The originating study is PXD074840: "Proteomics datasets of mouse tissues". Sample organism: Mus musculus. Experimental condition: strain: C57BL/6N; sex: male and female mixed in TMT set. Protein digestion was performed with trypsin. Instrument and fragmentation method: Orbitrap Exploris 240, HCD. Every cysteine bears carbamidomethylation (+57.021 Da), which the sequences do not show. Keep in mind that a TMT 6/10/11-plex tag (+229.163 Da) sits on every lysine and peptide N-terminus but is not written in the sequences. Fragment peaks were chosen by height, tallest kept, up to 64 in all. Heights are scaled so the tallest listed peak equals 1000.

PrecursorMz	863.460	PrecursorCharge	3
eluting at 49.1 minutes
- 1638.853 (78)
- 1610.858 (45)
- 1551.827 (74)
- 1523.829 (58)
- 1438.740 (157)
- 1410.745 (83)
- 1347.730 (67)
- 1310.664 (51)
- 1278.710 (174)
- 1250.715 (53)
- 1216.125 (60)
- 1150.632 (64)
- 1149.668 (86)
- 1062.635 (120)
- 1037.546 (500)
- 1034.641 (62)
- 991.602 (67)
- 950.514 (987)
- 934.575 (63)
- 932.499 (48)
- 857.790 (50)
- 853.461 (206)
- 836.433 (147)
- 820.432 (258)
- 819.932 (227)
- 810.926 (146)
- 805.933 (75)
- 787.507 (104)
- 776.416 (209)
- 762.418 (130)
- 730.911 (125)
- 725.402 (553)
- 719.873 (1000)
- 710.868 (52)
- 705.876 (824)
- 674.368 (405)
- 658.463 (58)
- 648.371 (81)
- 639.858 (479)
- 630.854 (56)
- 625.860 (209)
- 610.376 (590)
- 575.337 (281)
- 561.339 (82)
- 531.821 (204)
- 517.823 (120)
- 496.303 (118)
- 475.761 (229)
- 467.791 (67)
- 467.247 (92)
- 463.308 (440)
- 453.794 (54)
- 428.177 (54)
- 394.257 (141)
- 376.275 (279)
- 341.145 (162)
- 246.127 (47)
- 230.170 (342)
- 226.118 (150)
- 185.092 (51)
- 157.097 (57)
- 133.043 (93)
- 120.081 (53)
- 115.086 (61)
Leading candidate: AKEFGASECISPQDFSK
Certainty: 0.99
Mods: only the fixed ones
Chemical formula: C106[13C]12H185N24[15N]3O35S
Calculated monoisotopic mass: 2587.3561 Da
Matched intensity: 80%
Cleavages seen: 15 of 16
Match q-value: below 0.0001
Source protein: Alcohol dehydrogenase class-3 (Adh5, P28474)
Protein's organism: Mus musculus
Measured neutral mass: 2587.358 Da
Order not shown by the fragments: A1-K2
Annotated peaks:
m/z 120.081: imm. F
m/z 133.043: imm. C(cam)
m/z 157.097: internal SP-CO
m/z 185.092: internal SP
m/z 226.118: internal PQ
m/z 230.170: tag ion
m/z 341.145: internal PQD
m/z 376.275: y1
m/z 394.257: b3^2+
m/z 428.177: internal SPQD
m/z 463.308: y2
m/z 467.247: y6-NH3^2+
m/z 467.791: b4^2+
m/z 475.761: y6^2+
m/z 496.303: b5^2+
m/z 531.821: b6^2+
m/z 575.337: b7^2+
m/z 610.376: y3
m/z 630.854: b8-H2O^2+
m/z 639.858: b8^2+
m/z 658.463: b2
m/z 710.868: b9-H2O^2+
m/z 719.873: b9^2+
m/z 725.402: y4
m/z 776.416: b10^2+
m/z 787.507: b3
m/z 810.926: b11-H2O^2+
m/z 819.932: b11^2+
m/z 820.432: b11^2+ 13C
m/z 836.433: y5-NH3
m/z 853.461: y5
m/z 857.790: precursor-NH3^3+
m/z 934.575: b4
m/z 950.514: y6
m/z 991.602: b5
m/z 1034.641: a6
m/z 1037.546: y7
m/z 1062.635: b6
m/z 1149.668: b7
m/z 1150.632: y8
m/z 1250.715: a8
m/z 1278.710: b8
m/z 1310.664: y9
m/z 1410.745: a9
m/z 1438.740: b9
m/z 1523.829: a10
m/z 1551.827: b10
m/z 1610.858: a11
m/z 1638.853: b11